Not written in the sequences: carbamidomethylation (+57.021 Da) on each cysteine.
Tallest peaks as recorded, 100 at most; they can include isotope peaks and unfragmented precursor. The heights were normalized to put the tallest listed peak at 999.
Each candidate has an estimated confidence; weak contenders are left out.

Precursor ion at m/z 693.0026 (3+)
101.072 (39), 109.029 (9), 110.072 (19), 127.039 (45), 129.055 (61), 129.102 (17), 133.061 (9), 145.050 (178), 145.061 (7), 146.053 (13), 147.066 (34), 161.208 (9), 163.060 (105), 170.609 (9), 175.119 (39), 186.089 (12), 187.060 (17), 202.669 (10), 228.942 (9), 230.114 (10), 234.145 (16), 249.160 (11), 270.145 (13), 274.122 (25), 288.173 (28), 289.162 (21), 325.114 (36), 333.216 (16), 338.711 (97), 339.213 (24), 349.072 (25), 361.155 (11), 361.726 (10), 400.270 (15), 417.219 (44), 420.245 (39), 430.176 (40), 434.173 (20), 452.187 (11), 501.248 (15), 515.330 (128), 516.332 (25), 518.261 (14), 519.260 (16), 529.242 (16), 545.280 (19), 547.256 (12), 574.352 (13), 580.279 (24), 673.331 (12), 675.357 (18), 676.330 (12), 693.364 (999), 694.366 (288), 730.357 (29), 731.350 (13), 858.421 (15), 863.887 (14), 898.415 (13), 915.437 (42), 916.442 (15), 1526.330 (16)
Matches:
1. EANHKPQQTQGQGQQGAGGR	0.99
Modifications: none
Formula: C82H133N33O31
Theoretical neutral mass: 2075.9845 Da
Precursor mass error: +0.7 ppm
Cleavages seen: 10 of 19
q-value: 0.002
Taxon: Chlamydomonas reinhardtii
What each peak is:
101.072,imm Q
110.072,imm H
175.119,y1
289.162,y3
417.219,y5
434.173,b4-H2O
452.187,b4
545.280,y6
580.279,b5
673.331,y7
730.357,y8
858.421,y9
898.415,y10-NH3
915.437,y10
916.442,y10 M+1

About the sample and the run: Source species: Chlamydomonas reinhardtii. Cilia isolated by pH shock deciliation and sucrose gradient; RIPA lysis, acetone precipitation, reduction/alkylation, trypsin digestion in SDC; nano-LC C18 (EASY-nLC1200) on Q Exactive HF-X, DDA top 20 HCD; label-free quantification. The sample: strain: 21gr (CC-1690, mt+); genotype: wild type; material: cilia. The digesting enzyme was trypsin. MS2 fragmentation method: HCD.